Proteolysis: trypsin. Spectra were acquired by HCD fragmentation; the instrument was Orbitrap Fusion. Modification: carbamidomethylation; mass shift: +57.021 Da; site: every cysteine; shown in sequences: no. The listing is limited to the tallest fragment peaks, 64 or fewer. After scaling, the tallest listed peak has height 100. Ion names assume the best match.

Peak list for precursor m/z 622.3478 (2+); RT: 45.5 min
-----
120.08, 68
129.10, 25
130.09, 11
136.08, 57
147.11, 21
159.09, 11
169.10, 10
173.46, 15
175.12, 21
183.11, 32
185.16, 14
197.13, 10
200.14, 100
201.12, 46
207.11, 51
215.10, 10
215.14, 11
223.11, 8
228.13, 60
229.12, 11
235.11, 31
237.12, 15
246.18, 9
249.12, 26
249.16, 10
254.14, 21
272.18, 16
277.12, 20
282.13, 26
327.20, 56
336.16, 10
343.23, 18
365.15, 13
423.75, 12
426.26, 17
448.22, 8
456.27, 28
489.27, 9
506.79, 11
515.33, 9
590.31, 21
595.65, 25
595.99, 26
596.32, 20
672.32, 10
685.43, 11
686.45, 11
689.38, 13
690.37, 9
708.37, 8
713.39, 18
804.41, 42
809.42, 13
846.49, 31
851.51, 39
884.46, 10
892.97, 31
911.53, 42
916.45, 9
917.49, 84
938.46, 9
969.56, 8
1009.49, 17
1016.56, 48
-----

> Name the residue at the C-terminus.
Lysine (K)

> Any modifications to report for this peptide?
No.

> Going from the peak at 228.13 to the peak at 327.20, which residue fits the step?
That is a gap of 99.07, so it matches valine (V) (residue mass 99.07).

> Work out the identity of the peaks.
a2 (200.14) | y9 (917.49) | b2 (228.13) | b3 (327.20) | y10 (1016.56) | y8 (804.41) | y1-18 (129.10) | y1 (147.11) | y6 (590.31) | y7 (689.38) | y1-17 (130.09) | y2 (246.18) | y5 (489.27)

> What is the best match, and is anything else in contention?
NLVIDVTGADVK (confidence 0.99)

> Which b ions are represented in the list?
b2 and b3.

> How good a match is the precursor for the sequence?
Theoretical m/z = 622.3483, thus error = -0.7 ppm.

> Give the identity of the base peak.
At m/z 200.14 the ion is a2, which denotes the first 2 residues (NL), charge 1+, minus CO.

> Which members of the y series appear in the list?
y1, y2, y5, y6, y7, y8, y9 and y10.